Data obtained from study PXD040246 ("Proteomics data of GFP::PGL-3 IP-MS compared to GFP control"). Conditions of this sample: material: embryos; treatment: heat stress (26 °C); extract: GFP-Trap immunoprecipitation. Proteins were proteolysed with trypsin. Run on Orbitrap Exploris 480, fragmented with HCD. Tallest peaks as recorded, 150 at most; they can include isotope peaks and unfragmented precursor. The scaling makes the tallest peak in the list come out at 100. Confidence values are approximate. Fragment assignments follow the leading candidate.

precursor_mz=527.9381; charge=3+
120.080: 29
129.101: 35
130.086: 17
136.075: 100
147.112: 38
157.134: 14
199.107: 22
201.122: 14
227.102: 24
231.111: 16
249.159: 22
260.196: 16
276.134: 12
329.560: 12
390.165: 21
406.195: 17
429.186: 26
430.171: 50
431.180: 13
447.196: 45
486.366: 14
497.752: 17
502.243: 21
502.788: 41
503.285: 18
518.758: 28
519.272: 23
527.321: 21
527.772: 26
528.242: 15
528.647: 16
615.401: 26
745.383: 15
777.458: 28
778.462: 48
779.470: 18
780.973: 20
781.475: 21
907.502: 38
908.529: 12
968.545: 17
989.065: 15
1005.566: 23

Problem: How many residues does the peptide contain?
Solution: It contains 13 residues.

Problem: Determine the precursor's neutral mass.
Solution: 1580.792 Da, obtained as 3 × (m/z − 1.00728).

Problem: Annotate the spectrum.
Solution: imm. F at 120.080; y1-H2O at 129.101; y1-NH3 at 130.086; imm. Y at 136.075; y1 at 147.112; int. PE-CO at 199.107; int. PE at 227.102; y2 at 260.196; b2 at 276.134; int. PEY at 390.165; int. YEL at 406.195; b4-H2O at 429.186; b4-NH3 at 430.171; b4 at 447.196; y4 at 486.366; y8^2 at 502.788; y8^2 isotope at 503.285; y5 at 615.401; y6 at 778.462; y6 isotope at 779.470; y7 at 907.502

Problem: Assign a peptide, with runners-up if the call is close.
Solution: QFNGMPEYELLIK (confident, 99%)

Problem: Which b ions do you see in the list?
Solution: b2 and b4.

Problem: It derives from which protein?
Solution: Vitellogenin-2 (vit-2, P05690), residues 1191 to 1203.

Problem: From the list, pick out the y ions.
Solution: y1, y2, y4, y5, y6, y7 and y8.